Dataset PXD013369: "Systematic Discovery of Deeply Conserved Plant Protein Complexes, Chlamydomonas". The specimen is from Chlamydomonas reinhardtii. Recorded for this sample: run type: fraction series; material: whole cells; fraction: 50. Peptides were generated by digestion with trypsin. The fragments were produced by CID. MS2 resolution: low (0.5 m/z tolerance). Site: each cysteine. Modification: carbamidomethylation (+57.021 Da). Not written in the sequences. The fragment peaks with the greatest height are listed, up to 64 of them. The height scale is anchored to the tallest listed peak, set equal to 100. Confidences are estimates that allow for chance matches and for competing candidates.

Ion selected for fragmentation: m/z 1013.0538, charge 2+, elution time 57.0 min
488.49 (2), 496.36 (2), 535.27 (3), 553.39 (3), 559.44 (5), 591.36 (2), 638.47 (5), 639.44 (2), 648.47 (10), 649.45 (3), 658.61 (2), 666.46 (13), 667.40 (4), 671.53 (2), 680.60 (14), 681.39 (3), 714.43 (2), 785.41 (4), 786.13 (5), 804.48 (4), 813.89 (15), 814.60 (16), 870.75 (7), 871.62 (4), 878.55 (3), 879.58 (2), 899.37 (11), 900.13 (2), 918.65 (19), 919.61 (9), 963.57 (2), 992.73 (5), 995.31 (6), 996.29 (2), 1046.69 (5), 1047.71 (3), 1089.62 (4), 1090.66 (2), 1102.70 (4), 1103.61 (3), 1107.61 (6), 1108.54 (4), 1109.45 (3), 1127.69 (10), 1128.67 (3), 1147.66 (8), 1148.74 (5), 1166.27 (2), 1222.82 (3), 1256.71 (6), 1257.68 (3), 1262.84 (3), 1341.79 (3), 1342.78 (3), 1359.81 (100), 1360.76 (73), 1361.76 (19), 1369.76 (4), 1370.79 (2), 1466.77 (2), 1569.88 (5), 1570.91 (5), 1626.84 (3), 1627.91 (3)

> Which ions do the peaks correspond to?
{"488.49": "y4", "559.44": "y5 +A", "658.61": "y6 +V", "918.65": "y8 +PY", "1046.69": "y9 +Q", "1147.66": "y10 +T", "1262.84": "y11 +D", "1359.81": "y12 +P", "680.60": "y12^2", "1569.88": "y14 +PI", "813.89": "y15^2 +G", "870.75": "y16^2 +L", "899.37": "y17^2 +G", "553.39": "b6", "666.46": "b7 +I", "878.55": "b9 +PD", "1107.61": "b11 +TQ", "1466.77": "b14 +PYV", "1341.79": "y12-H2O", "535.27": "b6-H2O", "648.47": "b7-H2O", "1089.62": "b11-H2O", "638.47": "a7", "667.40": "b7+i", "919.61": "y8+i", "1047.71": "y9+i", "1108.54": "b11+i", "1148.74": "y10+i", "1360.76": "y12+i", "1570.91": "y14+i"}

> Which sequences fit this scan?
#1 LDGLGPIPDTQPYVASLLR - 0.99

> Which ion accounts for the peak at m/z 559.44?
Assignment for m/z 559.44: y5, i.e. the last 5 residues (ASLLR), charge 1+.